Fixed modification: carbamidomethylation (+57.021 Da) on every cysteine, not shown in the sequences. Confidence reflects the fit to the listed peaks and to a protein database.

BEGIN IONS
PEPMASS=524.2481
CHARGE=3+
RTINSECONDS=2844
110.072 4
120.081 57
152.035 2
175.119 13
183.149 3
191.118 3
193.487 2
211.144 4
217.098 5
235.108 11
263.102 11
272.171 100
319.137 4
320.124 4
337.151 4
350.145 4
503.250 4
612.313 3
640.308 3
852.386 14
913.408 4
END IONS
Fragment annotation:
175.119 y1 +R
272.171 y2 +P
913.408 y7
263.102 b2 +FD
320.124 b3 +G
640.308 b6-H2O
235.108 a2
183.149 PL-CO internal
211.144 PL internal
350.145 HPD internal
503.250 PLYE internal
110.072 H immonium
120.081 F immonium
Suggested sequence: FDGQPLYEHPDPR
Posterior probability: 90%
Molecular formula: C71H99N19O22 | Error: +0.8 ppm | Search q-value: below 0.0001

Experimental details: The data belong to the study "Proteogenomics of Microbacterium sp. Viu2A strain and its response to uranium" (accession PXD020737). The sample originates from Microbacterium sp. The sample: strain: Viu2A. Digested with trypsin. MS used: Q Exactive HF.